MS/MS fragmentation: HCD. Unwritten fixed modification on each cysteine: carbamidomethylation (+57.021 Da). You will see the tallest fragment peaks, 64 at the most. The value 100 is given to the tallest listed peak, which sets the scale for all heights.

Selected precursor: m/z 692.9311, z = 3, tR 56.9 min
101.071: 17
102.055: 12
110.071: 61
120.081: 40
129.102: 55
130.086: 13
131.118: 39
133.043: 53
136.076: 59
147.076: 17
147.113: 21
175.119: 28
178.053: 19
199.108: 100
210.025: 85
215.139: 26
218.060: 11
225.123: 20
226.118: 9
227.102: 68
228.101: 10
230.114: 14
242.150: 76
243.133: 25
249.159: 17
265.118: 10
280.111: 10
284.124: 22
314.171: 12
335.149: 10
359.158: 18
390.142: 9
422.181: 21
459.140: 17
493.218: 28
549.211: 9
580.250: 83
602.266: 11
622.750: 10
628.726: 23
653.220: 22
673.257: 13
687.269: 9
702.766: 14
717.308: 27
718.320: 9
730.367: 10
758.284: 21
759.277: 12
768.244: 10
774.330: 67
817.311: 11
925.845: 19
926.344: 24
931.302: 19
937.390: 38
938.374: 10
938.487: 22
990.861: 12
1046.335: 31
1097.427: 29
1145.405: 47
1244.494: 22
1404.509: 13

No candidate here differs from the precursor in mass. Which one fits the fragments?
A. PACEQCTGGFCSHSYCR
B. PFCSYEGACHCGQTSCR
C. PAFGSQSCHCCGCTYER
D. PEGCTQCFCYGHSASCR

The peptide is PEGCTQCFCYGHSASCR (D). Series b and y, matched ions: 2 for A, 3 for B, 1 for C and 20 for D.

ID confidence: 99%
Fragment matches:
immonium Q	101.07
immonium E	102.06
immonium H	110.07
immonium F	120.08
immonium C(cam)	133.04
immonium Y	136.08
y1+	175.12
a2+	199.11
int(GC)	218.06
b2+	227.10
int(TQ)	230.11
b3+	284.12
y2+	335.15
y6++	359.16
int(CTQ)	390.14
y3+	422.18
y4+	493.22
y9++	549.21
y5+	580.25
y10++	622.75
b6+	673.26
y11++	702.77
y6+	717.31
y12-NH3++	758.28
y7+	774.33
y13++	817.31
y15++	925.85
y15++ M+1	926.34
y8+	937.39
y9+	1097.43
y10+	1244.49
y11+	1404.51